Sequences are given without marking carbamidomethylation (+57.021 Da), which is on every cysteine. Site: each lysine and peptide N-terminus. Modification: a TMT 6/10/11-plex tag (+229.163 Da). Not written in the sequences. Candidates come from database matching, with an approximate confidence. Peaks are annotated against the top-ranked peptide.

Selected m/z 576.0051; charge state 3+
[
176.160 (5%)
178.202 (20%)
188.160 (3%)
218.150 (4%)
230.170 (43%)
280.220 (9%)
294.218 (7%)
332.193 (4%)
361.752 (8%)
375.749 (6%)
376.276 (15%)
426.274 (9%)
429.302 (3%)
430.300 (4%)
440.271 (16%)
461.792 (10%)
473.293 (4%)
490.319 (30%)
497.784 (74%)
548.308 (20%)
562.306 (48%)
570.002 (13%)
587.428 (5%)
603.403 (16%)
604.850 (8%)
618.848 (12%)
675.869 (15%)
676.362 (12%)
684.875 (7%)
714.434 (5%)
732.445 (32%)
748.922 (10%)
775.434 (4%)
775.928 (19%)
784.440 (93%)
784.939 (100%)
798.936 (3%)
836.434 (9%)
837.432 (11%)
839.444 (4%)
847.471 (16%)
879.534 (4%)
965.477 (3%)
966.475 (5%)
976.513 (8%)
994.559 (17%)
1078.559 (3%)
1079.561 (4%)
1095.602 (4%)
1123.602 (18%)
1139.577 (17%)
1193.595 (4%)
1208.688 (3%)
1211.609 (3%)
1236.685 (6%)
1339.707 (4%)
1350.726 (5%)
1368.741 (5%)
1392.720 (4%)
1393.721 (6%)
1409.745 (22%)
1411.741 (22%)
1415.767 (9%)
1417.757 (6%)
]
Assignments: 230.170 [cleaved tag], 294.218 [b1++], 375.749 [b2++], 376.276 [y1], 440.271 [b3++], 473.293 [y2-NH3], 490.319 [y2], 497.784 [b4++], 562.306 [b5++], 570.002 [parent-H2O+++], 587.428 [b1], 603.403 [y3], 618.848 [b6++], 675.869 [b7++], 714.434 [y4-H2O], 732.445 [y4], 847.471 [y5], 879.534 [b3], 976.513 [y6], 994.559 [b4], 1095.602 [a5], 1123.602 [b5], 1139.577 [y7], 1208.688 [a6], 1236.685 [b6], 1350.726 [b7]
Ranked matches: {"KYEDEINK": 0.99}
Mods: only the fixed ones
Chemical formula: C69[13C]12H131N14[15N]3O23
Explained intensity: 48%
Cleavages seen: 7 of 7
Observed mass: 1724.993 Da
Order taken from the database: none

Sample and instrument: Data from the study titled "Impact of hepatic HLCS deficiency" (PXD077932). The biological material was derived from Mus musculus. Conditions of this sample: run type: fraction series; material: liver; genotype: Hlcs floxed; time: 24 h fasted; tmt mix: eGFP-injected control and iCre-injected Hlcs liver knockout; fraction: 3. Enzyme used for proteolysis: trypsin. Setup: Orbitrap Fusion Lumos, HCD.